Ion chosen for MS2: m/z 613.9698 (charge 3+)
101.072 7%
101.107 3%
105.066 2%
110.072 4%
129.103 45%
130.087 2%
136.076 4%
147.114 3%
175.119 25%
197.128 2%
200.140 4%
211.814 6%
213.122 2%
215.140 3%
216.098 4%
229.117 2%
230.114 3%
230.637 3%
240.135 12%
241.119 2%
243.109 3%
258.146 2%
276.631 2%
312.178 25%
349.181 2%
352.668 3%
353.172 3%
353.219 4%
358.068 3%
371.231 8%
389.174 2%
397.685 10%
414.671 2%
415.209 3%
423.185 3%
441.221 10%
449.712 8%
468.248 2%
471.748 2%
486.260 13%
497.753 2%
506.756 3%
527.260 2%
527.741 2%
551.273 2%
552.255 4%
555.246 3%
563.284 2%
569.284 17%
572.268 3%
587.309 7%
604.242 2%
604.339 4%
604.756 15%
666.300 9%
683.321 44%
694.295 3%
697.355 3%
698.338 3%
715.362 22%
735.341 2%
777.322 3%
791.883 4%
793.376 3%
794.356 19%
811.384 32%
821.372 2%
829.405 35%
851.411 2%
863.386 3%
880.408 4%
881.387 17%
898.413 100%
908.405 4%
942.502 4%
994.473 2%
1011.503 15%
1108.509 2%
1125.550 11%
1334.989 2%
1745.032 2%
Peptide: KEIDTQNISQNQEHR
Reliability: near certain
Formula: C74H122N26O29; Theoretical neutral mass: 1838.8871 Da; Precursor mass error: +0.3 ppm; Intensity explained: 78%; Cleavages seen: 13 of 14; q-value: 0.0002; Species: Clostridioides difficile; Stretches of unproven order: K1-E2
Peak assignments:
| m/z | ion |
|---|---|
| 101.072 | immonium Q |
| 101.107 | a1+ |
| 110.072 | immonium H |
| 175.119 | y1+ |
| 216.098 | internal SQ |
| 230.114 | internal TQ |
| 240.135 | b2-H2O+ |
| 241.119 | b2-NH3+ |
| 243.109 | internal QN |
| 258.146 | b2+ |
| 276.631 | y4-NH3++ |
| 312.178 | y2+ |
| 349.181 | b6-H2O++ |
| 353.219 | b3-H2O+ |
| 371.231 | b3+ |
| 397.685 | y6-NH3++ |
| 415.209 | b7++ |
| 441.221 | y3+ |
| 449.712 | y7++ |
| 468.248 | b4-H2O+ |
| 471.748 | b8++ |
| 486.260 | b4+ |
| 506.756 | b9-NH3++ |
| 551.273 | y4-H2O+ |
| 552.255 | y4-NH3+ |
| 563.284 | y9++ |
| 569.284 | y4+ |
| 587.309 | b5+ |
| 666.300 | y5-NH3+ |
| 683.321 | y5+ |
| 697.355 | b6-H2O+ |
| 698.338 | b6-NH3+ |
| 715.362 | b6+ |
| 735.341 | y12++ |
| 791.883 | y13++ |
| 793.376 | y6-H2O+ |
| 794.356 | y6-NH3+ |
| 811.384 | y6+ |
| 829.405 | b7+ |
| 880.408 | y7-H2O+ |
| 881.387 | y7-NH3+ |
| 898.413 | y7+ |
| 942.502 | b8+ |
| 994.473 | y8-NH3+ |
| 1011.503 | y8+ |
| 1108.509 | y9-NH3+ |
| 1125.550 | y9+ |

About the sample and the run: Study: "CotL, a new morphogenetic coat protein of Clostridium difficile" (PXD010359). Organism of origin: Clostridioides difficile 630. Conditions of this sample: strain: 630; material: spores; extract: total spore proteins, urea 8 M. The digesting enzyme was trypsin. The spectra come from Q Exactive HF, and fragmentation was by HCD.